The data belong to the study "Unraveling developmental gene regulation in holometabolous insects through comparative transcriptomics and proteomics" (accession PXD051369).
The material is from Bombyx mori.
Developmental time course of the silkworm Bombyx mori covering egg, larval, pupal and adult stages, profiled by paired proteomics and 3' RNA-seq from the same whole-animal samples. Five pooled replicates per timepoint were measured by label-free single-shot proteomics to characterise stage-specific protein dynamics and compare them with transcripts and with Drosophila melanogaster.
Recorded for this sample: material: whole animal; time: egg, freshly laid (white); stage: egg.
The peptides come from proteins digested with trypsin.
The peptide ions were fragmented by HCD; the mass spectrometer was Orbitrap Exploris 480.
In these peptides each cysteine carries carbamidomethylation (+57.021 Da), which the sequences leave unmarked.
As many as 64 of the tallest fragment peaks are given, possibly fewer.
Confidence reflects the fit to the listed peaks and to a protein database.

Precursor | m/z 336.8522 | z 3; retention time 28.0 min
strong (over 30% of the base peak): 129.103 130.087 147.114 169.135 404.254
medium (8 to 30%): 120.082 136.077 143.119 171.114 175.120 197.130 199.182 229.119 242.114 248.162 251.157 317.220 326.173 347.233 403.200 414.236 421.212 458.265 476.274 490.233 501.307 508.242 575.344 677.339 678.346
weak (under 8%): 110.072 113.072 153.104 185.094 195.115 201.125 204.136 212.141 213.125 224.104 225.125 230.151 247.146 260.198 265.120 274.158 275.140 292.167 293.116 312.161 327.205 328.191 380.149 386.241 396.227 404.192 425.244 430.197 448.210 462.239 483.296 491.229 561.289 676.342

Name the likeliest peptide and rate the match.
1. KYESPSGIK: 0.99

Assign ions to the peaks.
147.114 → y(1)
260.198 → y(2)
317.220 → y(3)
404.254 → y(4)
501.307 → y(5)
251.157 → y(5) 2+
292.167 → b(2)
421.212 → b(3)
508.242 → b(4)
129.103 → y(1)-H2O
130.087 → y(1)-NH3
386.241 → y(4)-H2O
483.296 → y(5)-H2O
274.158 → b(2)-H2O
275.140 → b(2)-NH3
403.200 → b(3)-H2O
490.233 → b(4)-H2O
224.104 → internal PSG-H2O
242.114 → internal PSG
380.149 → internal YES
136.077 → Imm-Y

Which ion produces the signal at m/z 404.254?
m/z 404.254 is assigned as y(4), that is, the last 4 residues (SGIK), charge 1+.